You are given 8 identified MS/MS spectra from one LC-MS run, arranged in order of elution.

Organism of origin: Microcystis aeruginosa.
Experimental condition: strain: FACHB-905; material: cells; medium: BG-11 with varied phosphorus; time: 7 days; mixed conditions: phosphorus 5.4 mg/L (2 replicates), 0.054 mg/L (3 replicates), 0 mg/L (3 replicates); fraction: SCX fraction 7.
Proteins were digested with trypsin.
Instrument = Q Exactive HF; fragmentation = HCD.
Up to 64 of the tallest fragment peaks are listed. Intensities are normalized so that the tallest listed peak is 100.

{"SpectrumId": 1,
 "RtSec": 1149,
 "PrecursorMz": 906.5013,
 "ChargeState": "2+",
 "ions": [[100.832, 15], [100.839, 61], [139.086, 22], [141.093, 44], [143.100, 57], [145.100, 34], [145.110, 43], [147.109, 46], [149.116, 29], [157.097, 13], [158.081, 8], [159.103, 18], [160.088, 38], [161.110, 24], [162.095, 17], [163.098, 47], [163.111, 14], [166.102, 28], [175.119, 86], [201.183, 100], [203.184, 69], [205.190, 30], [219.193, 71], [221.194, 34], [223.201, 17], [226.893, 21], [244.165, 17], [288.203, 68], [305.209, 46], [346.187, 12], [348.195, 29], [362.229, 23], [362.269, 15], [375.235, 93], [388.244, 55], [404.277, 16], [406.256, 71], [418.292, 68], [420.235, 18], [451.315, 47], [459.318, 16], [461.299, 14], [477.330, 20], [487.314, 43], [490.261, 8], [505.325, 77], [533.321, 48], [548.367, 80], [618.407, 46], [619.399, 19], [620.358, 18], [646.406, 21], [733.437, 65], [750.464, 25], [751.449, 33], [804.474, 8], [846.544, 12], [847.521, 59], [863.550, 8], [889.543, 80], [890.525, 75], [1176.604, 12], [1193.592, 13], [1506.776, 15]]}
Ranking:
#1 [iTRAQ8plex]-TVIGEENESPK[iTRAQ8plex] as its M+1 isotope	very high, 99%
Intensity explained: 19%
Backbone bonds with an ion: 7 of 10
Precursor neutral mass: 1810.988 Da (M+1 peak)
Order not fixed by the main ion series: G4-E5, E6-E8
Labelled peaks:
548.367,y2
505.325,b2
406.256,b1
451.315,y1
305.209,whole tag
618.407,b3
487.314,b2-H2O
477.330,a2
1193.592,y8
1176.604,b8
804.474,b5

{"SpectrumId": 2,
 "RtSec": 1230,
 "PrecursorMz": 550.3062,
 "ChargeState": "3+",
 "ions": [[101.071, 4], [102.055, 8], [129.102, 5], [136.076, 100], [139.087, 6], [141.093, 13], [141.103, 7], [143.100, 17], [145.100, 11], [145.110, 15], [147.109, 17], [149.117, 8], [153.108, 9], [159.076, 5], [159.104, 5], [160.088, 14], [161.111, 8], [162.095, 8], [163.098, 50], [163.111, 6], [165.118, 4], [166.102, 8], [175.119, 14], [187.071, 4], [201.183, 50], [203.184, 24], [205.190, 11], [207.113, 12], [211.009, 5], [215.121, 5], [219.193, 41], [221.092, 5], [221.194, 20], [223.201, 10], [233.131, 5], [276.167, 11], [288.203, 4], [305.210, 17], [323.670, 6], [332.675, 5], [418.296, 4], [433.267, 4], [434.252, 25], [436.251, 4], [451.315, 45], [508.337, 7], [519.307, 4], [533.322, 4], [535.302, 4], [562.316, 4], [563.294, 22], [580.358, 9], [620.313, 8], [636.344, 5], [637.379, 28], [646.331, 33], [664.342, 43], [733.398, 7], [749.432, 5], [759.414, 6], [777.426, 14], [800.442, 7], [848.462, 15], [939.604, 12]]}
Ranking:
#1 [iTRAQ8plex]-EETIAYGEK[iTRAQ8plex] as its M+1 isotope	very high, 99%
Intensity explained: 45%
Backbone bonds with an ion: 8 of 8
Precursor neutral mass: 1647.897 Da (M+1 peak)
Order not fixed by the main ion series: none
Labelled peaks:
136.076,imm(Y)
451.315,y1
664.342,b3
646.331,b3-H2O
637.379,y3
434.252,b1
563.294,b2
305.210,whole tag
848.462,b5
777.426,b4
580.358,y2
102.055,imm(E)
800.442,y4
759.414,b4-H2O
221.092,internal YG
749.432,a4
636.344,a3
159.076,internal GE-CO
535.302,a2
187.071,internal GE

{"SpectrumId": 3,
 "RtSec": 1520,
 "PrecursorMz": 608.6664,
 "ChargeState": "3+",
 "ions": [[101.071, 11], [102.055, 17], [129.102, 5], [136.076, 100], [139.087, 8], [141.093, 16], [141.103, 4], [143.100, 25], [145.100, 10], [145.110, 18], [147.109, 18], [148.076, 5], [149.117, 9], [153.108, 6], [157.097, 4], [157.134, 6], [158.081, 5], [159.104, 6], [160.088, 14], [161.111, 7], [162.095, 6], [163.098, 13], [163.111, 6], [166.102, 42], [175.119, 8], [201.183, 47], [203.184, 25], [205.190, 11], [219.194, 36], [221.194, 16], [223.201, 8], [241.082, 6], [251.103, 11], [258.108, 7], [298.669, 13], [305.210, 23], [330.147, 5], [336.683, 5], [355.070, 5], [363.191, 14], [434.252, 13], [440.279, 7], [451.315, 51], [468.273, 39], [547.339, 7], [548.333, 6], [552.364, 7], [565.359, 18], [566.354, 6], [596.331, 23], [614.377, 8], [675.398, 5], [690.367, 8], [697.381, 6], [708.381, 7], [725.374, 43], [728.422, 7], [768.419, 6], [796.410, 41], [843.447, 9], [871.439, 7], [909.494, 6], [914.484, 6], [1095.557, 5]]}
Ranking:
#1 [iTRAQ8plex]-YQEAIADYNK[iTRAQ8plex] as its M+1 isotope	very high, 99%
Intensity explained: 45%
Backbone bonds with an ion: 9 of 9
Precursor neutral mass: 1822.977 Da (M+1 peak)
Order not fixed by the main ion series: none
Labelled peaks:
136.076,imm(Y)
451.315,y1
725.374,b3
796.410,b4
468.273,b1
305.210,whole tag
596.331,b2
565.359,y2
102.055,imm(E)
101.071,imm(Q)
843.447,y4
728.422,y3
440.279,a1
697.381,a3
909.494,b5
914.484,y5
548.333,y2-NH3
768.419,a4
1095.557,b7

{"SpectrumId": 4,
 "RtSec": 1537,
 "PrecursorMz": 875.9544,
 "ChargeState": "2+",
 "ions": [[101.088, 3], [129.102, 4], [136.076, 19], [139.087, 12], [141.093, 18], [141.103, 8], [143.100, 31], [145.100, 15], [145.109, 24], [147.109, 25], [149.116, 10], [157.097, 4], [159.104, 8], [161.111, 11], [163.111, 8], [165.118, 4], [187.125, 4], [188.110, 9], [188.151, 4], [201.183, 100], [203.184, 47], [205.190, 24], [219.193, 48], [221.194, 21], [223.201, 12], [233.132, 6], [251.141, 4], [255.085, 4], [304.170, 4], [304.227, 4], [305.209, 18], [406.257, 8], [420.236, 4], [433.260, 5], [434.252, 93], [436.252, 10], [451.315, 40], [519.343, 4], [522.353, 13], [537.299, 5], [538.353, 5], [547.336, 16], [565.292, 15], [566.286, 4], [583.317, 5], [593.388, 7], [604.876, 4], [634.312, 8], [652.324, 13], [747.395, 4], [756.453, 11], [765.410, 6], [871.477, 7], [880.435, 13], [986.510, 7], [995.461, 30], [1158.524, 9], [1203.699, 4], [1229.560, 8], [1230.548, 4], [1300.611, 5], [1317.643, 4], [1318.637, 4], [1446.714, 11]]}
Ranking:
#1 [iTRAQ8plex]-Q[Deamidated]MSLDDYAAK[iTRAQ8plex]	very high, 99%
Mass error: -7.2 ppm
Intensity explained: 39%
Backbone bonds with an ion: 9 of 9
Precursor neutral mass: 1749.894 Da
Order not fixed by the main ion series: none
Labelled peaks:
434.252,b1
451.315,y1
995.461,b6
136.076,imm(Y)
305.209,whole tag
565.292,b2
880.435,b5
522.353,y2
652.324,b3
756.453,y4
1158.524,b7
406.257,a1
1229.560,b8
634.312,b3-H2O
593.388,y3
986.510,y6
871.477,y5
765.410,b4
1300.611,b9
537.299,a2
1318.637,y9 M+1
1317.643,y9
747.395,b4-H2O

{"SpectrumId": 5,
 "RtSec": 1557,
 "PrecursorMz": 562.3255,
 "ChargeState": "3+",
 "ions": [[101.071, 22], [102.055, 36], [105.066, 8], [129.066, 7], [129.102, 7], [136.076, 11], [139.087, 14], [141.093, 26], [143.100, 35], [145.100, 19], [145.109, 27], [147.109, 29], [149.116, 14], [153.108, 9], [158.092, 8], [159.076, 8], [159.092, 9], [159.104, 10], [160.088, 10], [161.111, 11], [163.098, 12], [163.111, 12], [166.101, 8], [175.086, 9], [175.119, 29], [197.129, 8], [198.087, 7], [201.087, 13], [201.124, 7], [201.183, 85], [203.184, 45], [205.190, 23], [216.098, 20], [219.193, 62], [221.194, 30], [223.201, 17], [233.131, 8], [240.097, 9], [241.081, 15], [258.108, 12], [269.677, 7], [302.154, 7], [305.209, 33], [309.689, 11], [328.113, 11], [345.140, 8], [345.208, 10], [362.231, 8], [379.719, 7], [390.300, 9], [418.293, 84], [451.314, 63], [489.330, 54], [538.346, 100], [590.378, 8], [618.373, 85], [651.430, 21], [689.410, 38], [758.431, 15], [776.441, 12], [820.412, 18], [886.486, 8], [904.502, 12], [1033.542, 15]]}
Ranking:
#1 [iTRAQ8plex]-LAEASQEISK[iTRAQ8plex] as its M+1 isotope	very high, 99%
Intensity explained: 45%
Backbone bonds with an ion: 9 of 9
Precursor neutral mass: 1683.955 Da (M+1 peak)
Order not fixed by the main ion series: none
Labelled peaks:
538.346,y2
618.373,b3
418.293,b1
451.314,y1
489.330,b2
689.410,b4
102.055,imm(E)
305.209,whole tag
101.071,imm(Q)
651.430,y3
1033.542,b7
758.431,b5-H2O
904.502,b6
776.441,b5
390.300,a1
590.378,a3
345.140,internal SQE
886.486,b6-H2O
269.677,y2^2

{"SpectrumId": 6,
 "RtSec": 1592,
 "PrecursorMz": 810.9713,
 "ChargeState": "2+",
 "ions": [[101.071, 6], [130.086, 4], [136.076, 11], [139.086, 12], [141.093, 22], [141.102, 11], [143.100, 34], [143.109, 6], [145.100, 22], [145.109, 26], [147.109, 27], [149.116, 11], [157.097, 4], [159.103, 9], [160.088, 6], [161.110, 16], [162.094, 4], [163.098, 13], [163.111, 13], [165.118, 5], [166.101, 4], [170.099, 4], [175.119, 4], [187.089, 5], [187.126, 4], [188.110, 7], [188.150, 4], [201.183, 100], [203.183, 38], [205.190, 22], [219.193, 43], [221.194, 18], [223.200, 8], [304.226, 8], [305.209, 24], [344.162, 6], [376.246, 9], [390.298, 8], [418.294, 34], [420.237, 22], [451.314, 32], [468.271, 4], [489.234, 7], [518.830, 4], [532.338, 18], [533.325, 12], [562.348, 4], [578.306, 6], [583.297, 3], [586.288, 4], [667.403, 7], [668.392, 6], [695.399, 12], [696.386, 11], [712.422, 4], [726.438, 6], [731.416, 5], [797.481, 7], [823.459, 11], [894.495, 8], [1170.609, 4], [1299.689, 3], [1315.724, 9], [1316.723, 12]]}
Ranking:
#1 [iTRAQ8plex]-LNYQAFQK[iTRAQ8plex] as its M+1 isotope	very high, 99%
Intensity explained: 22%
Backbone bonds with an ion: 6 of 7
Precursor neutral mass: 1619.928 Da (M+1 peak)
Order not fixed by the main ion series: F6-Q7
Labelled peaks:
418.294,b1
451.314,y1
305.209,whole tag
532.338,b2
695.399,b3
823.459,b4
136.076,imm(Y)
894.495,b5
390.298,a1
667.403,a3
797.481,y4
726.438,y3
101.071,imm(Q)
562.348,y2-NH3

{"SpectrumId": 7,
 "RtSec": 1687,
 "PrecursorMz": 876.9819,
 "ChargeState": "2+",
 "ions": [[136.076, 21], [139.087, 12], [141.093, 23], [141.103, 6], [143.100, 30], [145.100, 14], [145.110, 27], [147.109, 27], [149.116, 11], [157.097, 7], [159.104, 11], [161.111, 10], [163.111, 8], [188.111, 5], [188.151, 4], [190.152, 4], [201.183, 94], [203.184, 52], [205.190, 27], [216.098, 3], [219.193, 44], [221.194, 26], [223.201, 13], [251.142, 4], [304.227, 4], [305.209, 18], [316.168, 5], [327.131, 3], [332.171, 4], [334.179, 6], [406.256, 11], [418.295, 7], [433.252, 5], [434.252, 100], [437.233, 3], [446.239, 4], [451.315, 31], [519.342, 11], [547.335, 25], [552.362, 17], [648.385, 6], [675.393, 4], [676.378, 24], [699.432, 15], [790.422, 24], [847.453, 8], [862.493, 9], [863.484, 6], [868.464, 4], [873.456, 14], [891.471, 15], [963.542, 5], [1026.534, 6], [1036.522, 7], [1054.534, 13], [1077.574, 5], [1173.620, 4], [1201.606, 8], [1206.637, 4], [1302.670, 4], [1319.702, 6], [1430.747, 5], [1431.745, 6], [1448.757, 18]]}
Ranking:
#1 [iTRAQ8plex]-ELQ[Deamidated]NTYFTK[iTRAQ8plex]	high, 95%
Mass error: -3.6 ppm
Intensity explained: 42%
Backbone bonds with an ion: 8 of 8
Precursor neutral mass: 1751.949 Da
Order not fixed by the main ion series: none
Labelled peaks:
434.252,b1
451.315,y1
547.335,b2
676.378,b3
790.422,b4
136.076,imm(Y)
305.209,whole tag
552.362,y2
891.471,b5
699.432,y3
873.456,b5-H2O
1054.534,b6
406.256,a1
519.342,a2
862.493,y4
1201.606,b7
1036.522,b6-H2O
1026.534,a6
1319.702,y8
648.385,a3
963.542,y5
1077.574,y6
1206.637,y7
868.464,prec-NH3^2

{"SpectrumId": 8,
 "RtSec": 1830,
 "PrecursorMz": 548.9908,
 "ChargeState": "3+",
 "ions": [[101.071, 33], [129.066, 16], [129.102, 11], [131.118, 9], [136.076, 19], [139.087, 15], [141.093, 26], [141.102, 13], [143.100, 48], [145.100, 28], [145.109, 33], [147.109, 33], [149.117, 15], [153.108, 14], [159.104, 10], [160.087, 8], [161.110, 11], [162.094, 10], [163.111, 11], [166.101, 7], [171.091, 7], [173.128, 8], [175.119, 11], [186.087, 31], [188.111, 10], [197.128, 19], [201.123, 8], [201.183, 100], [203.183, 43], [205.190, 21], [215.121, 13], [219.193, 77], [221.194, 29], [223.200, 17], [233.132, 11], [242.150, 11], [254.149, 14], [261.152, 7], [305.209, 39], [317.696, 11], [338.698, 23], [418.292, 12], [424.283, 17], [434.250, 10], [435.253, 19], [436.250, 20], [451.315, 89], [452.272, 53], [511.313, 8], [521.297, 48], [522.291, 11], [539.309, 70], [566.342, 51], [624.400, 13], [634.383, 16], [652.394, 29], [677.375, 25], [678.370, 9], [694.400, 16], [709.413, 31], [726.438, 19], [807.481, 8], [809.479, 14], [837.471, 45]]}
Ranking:
#1 [iTRAQ8plex]-FSLGQLQDK[iTRAQ8plex] as its M+1 isotope	very high, 99%
Intensity explained: 38%
Backbone bonds with an ion: 7 of 8
Precursor neutral mass: 1643.951 Da (M+1 peak)
Order not fixed by the main ion series: F1-S2
Labelled peaks:
451.315,y1
539.309,b2
566.342,y2
521.297,b2-H2O
837.471,b5
305.209,whole tag
101.071,imm(Q)
709.413,b4
652.394,b3
677.375,y3-NH3
338.698,y3-H2O^2
424.283,a1
634.383,b3-H2O
694.400,y3
809.479,a5
624.400,a3
511.313,a2
807.481,y4